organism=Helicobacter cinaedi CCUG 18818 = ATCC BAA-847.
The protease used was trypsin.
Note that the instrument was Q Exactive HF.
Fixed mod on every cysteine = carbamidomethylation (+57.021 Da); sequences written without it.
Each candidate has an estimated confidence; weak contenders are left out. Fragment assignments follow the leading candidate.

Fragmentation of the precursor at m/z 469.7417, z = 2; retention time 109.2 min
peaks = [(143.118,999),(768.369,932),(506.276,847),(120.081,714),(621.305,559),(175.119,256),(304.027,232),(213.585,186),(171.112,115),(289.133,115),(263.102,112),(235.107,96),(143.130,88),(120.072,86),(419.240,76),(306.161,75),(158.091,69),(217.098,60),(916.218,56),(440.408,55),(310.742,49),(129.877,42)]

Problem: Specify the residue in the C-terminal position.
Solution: That is arginine (R).

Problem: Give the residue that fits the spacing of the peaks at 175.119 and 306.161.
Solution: The step is 131.042; methionine (M) has residue mass 131.040 and matches it.

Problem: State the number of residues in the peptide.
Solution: It has 8 residues.

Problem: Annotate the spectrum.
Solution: 175.119: y1, 306.161: y2, 419.240: y3, 506.276: y4, 621.305: y5, 768.369: y6, 171.112: b2, 158.091: y1-NH3, 289.133: y2-NH3, 143.118: a2, 235.107: internal FD-CO, 263.102: internal FD, 120.081: F immonium

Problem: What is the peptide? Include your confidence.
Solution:
#1 GIFDSLMR	almost certain, 99%

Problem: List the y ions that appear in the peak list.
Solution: y1, y2, y3, y4, y5 and y6.

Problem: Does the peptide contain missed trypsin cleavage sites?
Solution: No missed sites.

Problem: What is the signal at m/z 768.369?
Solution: m/z 768.369, ion y6, the last 6 residues (FDSLMR), charge 1+.

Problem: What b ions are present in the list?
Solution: b2.